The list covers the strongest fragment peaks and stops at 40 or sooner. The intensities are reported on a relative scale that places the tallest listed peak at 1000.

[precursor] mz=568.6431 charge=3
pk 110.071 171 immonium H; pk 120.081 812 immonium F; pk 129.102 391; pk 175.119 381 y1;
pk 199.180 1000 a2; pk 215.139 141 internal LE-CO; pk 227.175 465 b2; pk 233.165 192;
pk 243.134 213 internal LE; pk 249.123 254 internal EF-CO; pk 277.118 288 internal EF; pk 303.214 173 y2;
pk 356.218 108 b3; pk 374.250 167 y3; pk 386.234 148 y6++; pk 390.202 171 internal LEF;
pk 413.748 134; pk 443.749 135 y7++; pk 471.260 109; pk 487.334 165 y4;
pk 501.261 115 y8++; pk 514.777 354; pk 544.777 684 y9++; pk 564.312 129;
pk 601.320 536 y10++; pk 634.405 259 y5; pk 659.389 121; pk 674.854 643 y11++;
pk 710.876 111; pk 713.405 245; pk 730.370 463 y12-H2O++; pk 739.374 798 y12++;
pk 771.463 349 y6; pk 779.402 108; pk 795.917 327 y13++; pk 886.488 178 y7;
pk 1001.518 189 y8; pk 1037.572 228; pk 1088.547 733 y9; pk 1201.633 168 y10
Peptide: ILEFISDDHFLAKR, secure
PTMs: none | Molecular formula: C79H122N20O22 | Calculated mass: 1702.9043 Da | Error: +1.9 ppm | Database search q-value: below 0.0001 | From protein: GreA/GreB family elongation factor (Amuc_0531, B2UNZ9) | Residues: 71-84 | Taxon: Akkermansia muciniphila | Observed mass: 1702.907 Da

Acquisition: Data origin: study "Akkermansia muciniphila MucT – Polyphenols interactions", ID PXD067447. In terms of species, the sample is from Akkermansia muciniphila ATCC BAA-835. Recorded for this sample: strain: MucT (ATCC BAA-835); material: cells; medium: basal medium; treatment: vehicle control; time: 21 h. The digest was prepared with trypsin. Instrument: Orbitrap Exploris 480, HCD.